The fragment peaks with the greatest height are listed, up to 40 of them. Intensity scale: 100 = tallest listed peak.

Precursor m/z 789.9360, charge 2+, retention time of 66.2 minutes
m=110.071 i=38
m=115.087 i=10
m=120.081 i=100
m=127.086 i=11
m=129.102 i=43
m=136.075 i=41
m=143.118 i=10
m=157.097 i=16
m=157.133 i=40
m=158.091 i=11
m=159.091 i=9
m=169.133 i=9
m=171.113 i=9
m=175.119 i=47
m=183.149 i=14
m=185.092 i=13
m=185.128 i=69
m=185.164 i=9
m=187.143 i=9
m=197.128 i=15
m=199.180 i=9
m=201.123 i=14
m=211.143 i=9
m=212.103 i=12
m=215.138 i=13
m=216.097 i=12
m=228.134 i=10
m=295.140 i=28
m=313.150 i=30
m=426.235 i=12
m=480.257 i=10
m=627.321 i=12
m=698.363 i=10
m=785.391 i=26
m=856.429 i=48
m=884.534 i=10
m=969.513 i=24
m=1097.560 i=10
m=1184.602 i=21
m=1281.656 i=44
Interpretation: IALPSQLASAFSFAR
Chance of being right: 99%
PTMs: none | Monoisotopic mass: 1577.8566 Da | Precursor mass error: +0.6 ppm | Bonds covered: 10 of 14 | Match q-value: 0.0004
Peak annotations: y_1 at 175.12, y_4 at 480.26, y_5 at 627.32, y_6 at 698.36, y_7 at 785.39, y_8 at 856.43, y_9 at 969.51, y_11 at 1184.60, y_12 at 1281.66, b_2 at 185.13, y_1-NH3 at 158.09, a_2 at 157.13, internal PS-CO at 157.10, internal LP-CO at 183.15, internal PS at 185.09, internal LP at 211.14, internal SQ at 216.10, internal PSQ-H2O at 295.14, internal PSQ at 313.15, internal LPSQ at 426.24, imm F at 120.08

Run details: The proteins were cleaved with trypsin. The fragments were produced by HCD.